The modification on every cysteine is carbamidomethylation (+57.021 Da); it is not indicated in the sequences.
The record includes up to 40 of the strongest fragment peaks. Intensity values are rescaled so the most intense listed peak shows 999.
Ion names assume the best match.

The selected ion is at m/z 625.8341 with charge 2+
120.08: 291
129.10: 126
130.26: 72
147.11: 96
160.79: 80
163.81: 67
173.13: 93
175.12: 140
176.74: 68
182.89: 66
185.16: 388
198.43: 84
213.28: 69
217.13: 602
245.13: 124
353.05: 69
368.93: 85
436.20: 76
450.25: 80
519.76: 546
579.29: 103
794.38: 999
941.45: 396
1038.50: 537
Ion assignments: 794.38 is y6; 217.13 is internal PF-CO; 519.76 is y8^2+; 1038.50 is y8; 941.45 is y7; 185.16 is a2; 120.08 is F immonium; 175.12 is y1; 245.13 is internal PF; 579.29 is y4; 450.25 is y3
Top candidate: VLPFSQEFQR
Confidence in the match: 0.99
Not ruled out: -
PTMs: none
Formula: C58H87N15O16
From protein: Cytoplasmic FMR1-interacting protein 1 (CYFIP1, Q7L576)
Position in protein: 868-877
Species: Homo sapiens
Observed mass: 1249.654 Da
Cleavage: one end was not made by the enzyme
Order not shown by the fragments: V1-L2, S5-Q6, F8-Q9

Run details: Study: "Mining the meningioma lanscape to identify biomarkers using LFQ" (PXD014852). The biological material was derived from Homo sapiens. Sample details: material: brain tumor tissue; clinical group: meningioma. Digestion: trypsin. Fragment spectra were generated by HCD and measured on Q Exactive.